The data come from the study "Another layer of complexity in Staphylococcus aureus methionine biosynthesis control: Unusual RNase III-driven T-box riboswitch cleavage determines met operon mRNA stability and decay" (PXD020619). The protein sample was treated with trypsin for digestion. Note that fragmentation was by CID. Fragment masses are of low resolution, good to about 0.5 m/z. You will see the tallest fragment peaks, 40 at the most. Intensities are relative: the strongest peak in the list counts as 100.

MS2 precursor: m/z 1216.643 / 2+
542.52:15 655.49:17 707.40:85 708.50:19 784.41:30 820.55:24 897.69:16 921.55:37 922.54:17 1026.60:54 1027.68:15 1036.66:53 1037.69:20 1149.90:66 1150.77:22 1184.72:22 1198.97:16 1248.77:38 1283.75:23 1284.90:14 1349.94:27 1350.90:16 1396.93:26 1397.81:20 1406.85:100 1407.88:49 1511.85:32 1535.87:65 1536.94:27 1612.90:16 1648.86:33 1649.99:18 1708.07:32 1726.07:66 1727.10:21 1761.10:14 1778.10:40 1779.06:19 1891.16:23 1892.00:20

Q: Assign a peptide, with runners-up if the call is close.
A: AKQDVIELEGTVLDTLPNAMFK, 0.99

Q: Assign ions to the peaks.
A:
b5 542.52
b6 655.49
y6 707.40
y6 isotope 708.50
b7 784.41
y7 820.55
b8 897.69
y8 921.55
y8 isotope 922.54
b9 1026.60
b9 isotope 1027.68
y9 1036.66
y9 isotope 1037.69
b11 1184.72
y11 1248.77
b12 1283.75
b12 isotope 1284.90
y12 1349.94
y12 isotope 1350.90
b13 1396.93
b13 isotope 1397.81
y13 1406.85
y13 isotope 1407.88
b14 1511.85
y14 1535.87
y14 isotope 1536.94
b15 1612.90
y15 1648.86
y15 isotope 1649.99
b16-H2O 1708.07
b16 1726.07
b16 isotope 1727.10
y16 1778.10
y16 isotope 1779.06
y17 1891.16
y17 isotope 1892.00

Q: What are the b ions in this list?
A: b5, b6, b7, b8, b9, b11, b12, b13, b14, b15 and b16.